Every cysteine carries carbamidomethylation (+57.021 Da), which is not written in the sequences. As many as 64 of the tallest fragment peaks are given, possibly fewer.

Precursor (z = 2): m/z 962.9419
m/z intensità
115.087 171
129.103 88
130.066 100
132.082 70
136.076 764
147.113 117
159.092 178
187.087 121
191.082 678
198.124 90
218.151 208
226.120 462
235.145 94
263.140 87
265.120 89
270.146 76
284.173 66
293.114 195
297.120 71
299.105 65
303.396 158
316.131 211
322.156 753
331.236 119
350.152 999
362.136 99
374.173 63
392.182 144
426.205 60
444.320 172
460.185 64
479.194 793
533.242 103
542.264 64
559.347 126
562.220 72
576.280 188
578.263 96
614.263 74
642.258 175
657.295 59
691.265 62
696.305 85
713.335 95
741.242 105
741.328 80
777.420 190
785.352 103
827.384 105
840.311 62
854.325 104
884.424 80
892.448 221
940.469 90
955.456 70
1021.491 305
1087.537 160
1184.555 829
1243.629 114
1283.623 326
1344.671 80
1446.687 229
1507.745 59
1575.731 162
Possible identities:
- YWEYVYEDSMDLIAK - secure, 99%
Mods: none
Theoretical neutral mass: 1923.8601 Da
Mass error: +4.8 ppm
Matched intensity: 66%
Cleavages seen: 12 of 14
What each peak is: y1 at 147.113, y2 at 218.151, y3 at 331.236, y4 at 444.320, y5 at 559.347, y7 at 777.420, y8 at 892.448, y9 at 1021.491, y10 at 1184.555, y11 at 1283.623, y12 at 1446.687, y13 at 1575.731, b2 at 350.152, b3 at 479.194, b4 at 642.258, b5 at 741.328, y1-H2O at 129.103, a2 at 322.156, a4 at 614.263, a5 at 713.335, internal-YV-CO at 235.145, internal-YV at 263.140, internal-EY-CO at 265.120, internal-EY at 293.114, internal-WE at 316.131, internal-EYV-H2O at 374.173, internal-EYV at 392.182, internal-YVY at 426.205, internal-WEYV at 578.263, Y immonium at 136.076, W immonium at 159.092

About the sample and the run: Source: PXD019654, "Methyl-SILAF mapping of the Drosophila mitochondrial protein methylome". Sample from Drosophila melanogaster. The protein sample was treated with trypsin for digestion. Fragmentation type: HCD.